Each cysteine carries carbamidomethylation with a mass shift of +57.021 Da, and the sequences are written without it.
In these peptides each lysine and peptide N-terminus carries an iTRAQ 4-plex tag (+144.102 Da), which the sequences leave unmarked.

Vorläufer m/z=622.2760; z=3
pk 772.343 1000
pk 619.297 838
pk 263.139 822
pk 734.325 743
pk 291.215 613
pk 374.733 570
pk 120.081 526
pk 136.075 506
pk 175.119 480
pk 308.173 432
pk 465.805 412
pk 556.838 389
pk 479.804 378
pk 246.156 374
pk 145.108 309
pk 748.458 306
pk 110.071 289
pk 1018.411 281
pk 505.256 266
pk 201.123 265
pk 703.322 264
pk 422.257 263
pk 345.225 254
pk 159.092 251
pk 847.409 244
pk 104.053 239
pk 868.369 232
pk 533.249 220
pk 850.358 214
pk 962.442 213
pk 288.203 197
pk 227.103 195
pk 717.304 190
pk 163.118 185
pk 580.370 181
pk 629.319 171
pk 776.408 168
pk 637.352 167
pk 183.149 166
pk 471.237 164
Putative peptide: YYWDMDLDNCVAR - 0.99
Modified residues: only the fixed ones
Elemental formula: C79[13C]3H117N20[15N]O25S2
Precursor mass error: +1.1 ppm
Matched intensity: 50%
Bonds covered: 11 of 12
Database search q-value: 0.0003
Observed mass: 1863.806 Da
Order not fixed by the main ion series: W3-D4
Peak assignments:
104.053  immonium M
136.075  immonium Y
145.108  intact tag
159.092  immonium W
175.119  y1
246.156  y2
308.173  b1
345.225  y3
471.237  b2
505.256  y4
619.297  y5
629.319  a3
717.304  y6-NH3
734.325  y6
772.343  b4
847.409  y7
962.442  y8
1018.411  b6

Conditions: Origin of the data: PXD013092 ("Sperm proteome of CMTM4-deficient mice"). The sample material stems from Mus musculus. Recorded for this sample: material: sperm; itraq mix: Cmtm4 knockout and wild type. Digestion: trypsin. Acquisition instrument: Q Exactive.